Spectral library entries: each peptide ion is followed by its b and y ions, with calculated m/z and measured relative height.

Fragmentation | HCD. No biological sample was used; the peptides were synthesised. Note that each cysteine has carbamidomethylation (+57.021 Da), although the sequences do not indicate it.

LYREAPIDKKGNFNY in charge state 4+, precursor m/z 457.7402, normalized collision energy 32
```text
182.081,"73" y1
217.132,"2" b3++
277.155,"3" b2
281.653,"5" b4++
296.124,"5" y2
317.171,"24" b5++
365.698,"100" b6++
371.680,"1" y6++
422.240,"4" b7++
433.256,"5" b3
435.727,"2" y7++
462.589,"1" b12+++
479.753,"4" b8++
511.612,"4" b13+++
517.935,"2" y13+++
543.801,"1" b9++
549.626,"9" b14+++
549.783,"1" y9++
562.298,"12" b4
572.290,"3" y14+++
598.309,"5" y10++
607.848,"2" b10++
633.336,"64" b5
633.828,"1" y11++
636.359,"3" b11++
693.380,"6" b12++
730.388,"6" b6
766.915,"7" b13++
776.399,"1" y13++
843.472,"5" b7
870.447,"1" y7
958.499,"9" b8
985.474,"2" y8
1086.594,"2" b9
1098.558,"1" y9
```

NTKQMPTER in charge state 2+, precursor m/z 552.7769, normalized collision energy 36
```text
175.119,"27" y1
216.098,"10" b2
304.162,"3" y2
344.193,"2" b3
445.232,"14" y7++
472.251,"9" b4
495.755,"5" y8++
502.262,"61" y4
633.302,"75" y5
761.361,"100" y6
889.456,"39" y7
```

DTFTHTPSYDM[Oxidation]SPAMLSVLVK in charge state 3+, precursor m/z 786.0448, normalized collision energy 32
```text
147.113,"32" y1
217.082,"17" b2
246.181,"20" y2
359.265,"21" y3
364.150,"2" b3
458.334,"10" y4
465.198,"4" b4
479.294,"66" y9++
522.810,"4" y10++
525.730,"2" b9++
545.366,"27" y5
583.243,"17" b10++
602.257,"20" b5
656.761,"6" b11++
658.450,"31" y6
700.277,"3" b12++
703.305,"65" b6
735.373,"2" y13++
789.490,"44" y7
800.357,"2" b7
827.415,"2" y15++
860.527,"37" y8
887.389,"17" b8
946.468,"2" y17++
957.580,"100" y9
1044.612,"26" y10
1050.453,"10" b9
1165.480,"30" b10
1191.648,"3" y11
1306.675,"3" y12
1312.515,"4" b11
1399.547,"9" b12
```

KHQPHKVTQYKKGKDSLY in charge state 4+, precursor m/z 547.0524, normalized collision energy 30
```text
182.081,"10" y1
266.161,"2" b2
314.669,"7" b5++
378.717,"5" b6++
394.220,"1" b3
405.721,"3" y7++
459.258,"3" b11+++
469.769,"2" y8++
501.956,"3" b12+++
519.959,"5" y13+++
542.804,"100" b9++
565.646,"2" y14+++
597.997,"3" y15+++
602.004,"1" b15+++
624.336,"3" b10++
628.331,"3" b5
640.683,"4" y16+++
665.854,"2" y11++
668.709,"13" b17+++
682.341,"3" y6
686.369,"51" y17+++
688.383,"2" b11++
715.388,"8" y12++
779.435,"4" y13++
810.436,"4" y7
896.491,"6" y15++
938.531,"1" y8
```

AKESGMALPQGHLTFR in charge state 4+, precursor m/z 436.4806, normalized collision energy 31
```text
175.119,"8" y1
200.139,"3" b2
302.642,"1" b6++
319.175,"15" y8+++
322.187,"3" y2
329.182,"2" b3
337.193,"6" y5++
365.703,"4" y6++
423.235,"12" y3
429.733,"8" y7++
473.235,"5" b5
478.259,"100" y8++
534.801,"6" y9++
536.319,"13" y4
570.320,"1" y10++
604.276,"13" b6
673.378,"8" y5
675.313,"33" b7
730.399,"44" y6
788.397,"1" b8
858.458,"14" y7
955.511,"5" y8
```